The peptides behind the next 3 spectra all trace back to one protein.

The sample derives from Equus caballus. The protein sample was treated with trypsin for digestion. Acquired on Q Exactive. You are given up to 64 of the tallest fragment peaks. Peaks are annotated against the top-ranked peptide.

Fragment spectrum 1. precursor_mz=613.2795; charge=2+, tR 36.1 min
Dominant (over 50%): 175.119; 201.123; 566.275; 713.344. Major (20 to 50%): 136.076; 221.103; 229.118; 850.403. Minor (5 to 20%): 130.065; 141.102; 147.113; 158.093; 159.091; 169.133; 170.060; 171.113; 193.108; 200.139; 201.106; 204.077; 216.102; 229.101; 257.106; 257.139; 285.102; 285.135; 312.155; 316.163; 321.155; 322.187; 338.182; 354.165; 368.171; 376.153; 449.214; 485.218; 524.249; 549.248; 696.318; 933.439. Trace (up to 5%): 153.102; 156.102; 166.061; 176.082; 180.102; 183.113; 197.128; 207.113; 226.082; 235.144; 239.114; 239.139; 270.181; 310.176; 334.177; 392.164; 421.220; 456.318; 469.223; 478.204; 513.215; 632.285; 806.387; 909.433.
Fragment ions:
175.119: y1+
338.182: y2+
469.223: y3+
566.275: y4+
713.344: y5+
850.403: y6+
229.118: b2+
376.153: b3+
513.215: b4+
257.106: b4++
158.093: y1-NH3+
321.155: y2-NH3+
549.248: y4-NH3+
696.318: y5-NH3+
933.439: y7-CH4SO+
312.155: b3-CH4SO+
449.214: b4-CH4SO+
201.123: a2+
485.218: a4+
201.106: PM-CO internal
229.101: PM internal
257.139: HF-CO internal
285.102: M(ox)H internal
285.135: HF internal
392.164: PMY internal
136.076: immonium Y
Shortlist:
  N(deam)IM(ox)HFPMYR - almost certain

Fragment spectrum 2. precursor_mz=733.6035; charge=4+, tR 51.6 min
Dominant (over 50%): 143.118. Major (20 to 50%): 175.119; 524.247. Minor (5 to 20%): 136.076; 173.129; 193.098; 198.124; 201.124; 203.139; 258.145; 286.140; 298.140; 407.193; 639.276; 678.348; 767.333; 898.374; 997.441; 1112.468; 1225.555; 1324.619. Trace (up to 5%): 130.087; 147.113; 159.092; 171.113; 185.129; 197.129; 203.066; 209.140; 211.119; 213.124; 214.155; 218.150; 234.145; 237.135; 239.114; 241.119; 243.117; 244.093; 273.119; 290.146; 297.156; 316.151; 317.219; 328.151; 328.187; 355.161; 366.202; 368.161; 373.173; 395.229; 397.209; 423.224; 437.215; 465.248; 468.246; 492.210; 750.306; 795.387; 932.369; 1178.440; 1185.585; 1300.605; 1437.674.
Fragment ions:
175.119: y1+
290.146: y2+
437.215: y3+
524.247: y4+
639.276: y5+
767.333: y6+
898.374: y7+
997.441: y8+
1112.468: y9+
1225.555: y10+
1324.619: y11+
171.113: b1+
286.140: b2+
373.173: b3+
273.119: y2-NH3+
750.306: y6-NH3+
355.161: b3-H2O+
468.246: b4-H2O+
795.387: b13-H2O++
143.118: a1+
258.145: a2+
173.129: SL-CO internal
201.124: SL internal
203.066: DS internal
209.140: HV-CO internal
211.119: TH-CO internal
237.135: HV internal
239.114: TH internal
244.093: EN internal
298.140: DSL-H2O internal
316.151: DSL internal
328.187: VLD internal
465.248: HVLD internal
Shortlist:
  (cam)-IDSLLENDRQQTHVLDVMQDSFDR - highly likely

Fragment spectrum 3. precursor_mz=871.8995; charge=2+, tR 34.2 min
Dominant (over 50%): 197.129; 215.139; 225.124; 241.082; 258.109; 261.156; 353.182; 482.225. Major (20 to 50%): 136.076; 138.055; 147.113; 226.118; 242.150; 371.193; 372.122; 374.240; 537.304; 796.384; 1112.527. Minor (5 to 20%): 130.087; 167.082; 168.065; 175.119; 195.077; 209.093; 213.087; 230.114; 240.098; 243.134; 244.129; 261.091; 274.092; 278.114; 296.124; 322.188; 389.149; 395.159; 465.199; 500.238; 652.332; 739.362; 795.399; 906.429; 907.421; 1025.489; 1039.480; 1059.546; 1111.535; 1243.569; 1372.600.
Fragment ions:
147.113: y1+
261.156: y2+
374.240: y3+
537.304: y4+
652.332: y5+
739.362: y6+
796.384: y7+
1025.489: y9+
1112.527: y10+
1243.569: y11+
1372.600: y12+
243.134: b2+
371.193: b3+
500.238: b4+
130.087: y1-NH3+
244.129: y2-NH3+
906.429: y8-H2O+
907.421: y8-NH3+
225.124: b2-H2O+
353.182: b3-H2O+
482.225: b4-H2O+
215.139: a2+
230.114: TQ internal
240.098: QE-H2O internal
242.150: LQ internal
258.109: QE internal
261.091: EM internal
389.149: QEM internal
136.076: immonium Y
Shortlist:
  ELQEMSTQGSN(deam)YINK - almost certain

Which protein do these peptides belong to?
Clusterin (CLU, Q29482).

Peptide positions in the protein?
ELQEMSTQGSNYINK (29-43), IDSLLENDRQQTHVLDVMQDSFDR (158-181), NIMHFPMYR (228-236).

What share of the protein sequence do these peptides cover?
48 of 449 residues covered (11%).